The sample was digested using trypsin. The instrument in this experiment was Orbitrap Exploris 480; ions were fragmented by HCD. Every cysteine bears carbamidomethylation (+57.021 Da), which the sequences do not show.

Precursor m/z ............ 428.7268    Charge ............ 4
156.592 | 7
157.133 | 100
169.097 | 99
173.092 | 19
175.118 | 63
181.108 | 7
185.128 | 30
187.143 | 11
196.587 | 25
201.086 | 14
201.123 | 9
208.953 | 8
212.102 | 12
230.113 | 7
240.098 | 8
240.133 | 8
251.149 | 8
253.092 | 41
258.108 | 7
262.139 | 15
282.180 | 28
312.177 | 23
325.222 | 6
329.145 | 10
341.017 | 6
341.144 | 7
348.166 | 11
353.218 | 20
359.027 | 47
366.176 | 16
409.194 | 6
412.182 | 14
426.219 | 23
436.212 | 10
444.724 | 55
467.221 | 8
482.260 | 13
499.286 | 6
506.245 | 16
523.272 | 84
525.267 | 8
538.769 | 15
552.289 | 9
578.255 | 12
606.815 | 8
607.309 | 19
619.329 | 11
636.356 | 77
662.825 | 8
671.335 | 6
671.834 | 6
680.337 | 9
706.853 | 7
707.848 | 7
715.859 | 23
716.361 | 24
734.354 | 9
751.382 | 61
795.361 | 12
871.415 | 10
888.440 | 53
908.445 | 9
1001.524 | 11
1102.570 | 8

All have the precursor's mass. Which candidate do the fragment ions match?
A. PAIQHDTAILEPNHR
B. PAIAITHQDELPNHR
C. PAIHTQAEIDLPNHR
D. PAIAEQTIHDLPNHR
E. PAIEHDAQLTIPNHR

PAIAEQTIHDLPNHR (D).

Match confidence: almost certain
Explained peaks: 156.592 (y2++); 157.133 (internal AI-CO); 169.097 (b2); 173.092 (internal AE-CO); 175.118 (y1); 185.128 (internal AI); 201.086 (internal AE); 212.102 (internal PN); 230.113 (internal QT); 240.098 (internal EQ-H2O); 251.149 (internal IH); 253.092 (internal HD); 258.108 (internal EQ); 262.139 (y4++); 282.180 (b3); 312.177 (y2); 325.222 (a4); 329.145 (internal AEQ); 353.218 (b4); 366.176 (internal IHD); 409.194 (y3-NH3); 426.219 (y3); 436.212 (y7-NH3++); 444.724 (y7++); 467.221 (internal TIHD); 482.260 (b5); 506.245 (y4-NH3); 523.272 (y4); 538.769 (b10++); 606.815 (y10-H2O++); 607.309 (y10-NH3++); 619.329 (y5-NH3); 636.356 (y5); 671.335 (y11-H2O++); 671.834 (y11-H2O++ 13C); 680.337 (y11++); 706.853 (y12-H2O++); 715.859 (y12++); 716.361 (y12++ 13C); 734.354 (y6-NH3); 751.382 (y6); 871.415 (y7-NH3); 888.440 (y7); 1001.524 (y8); 1102.570 (y9)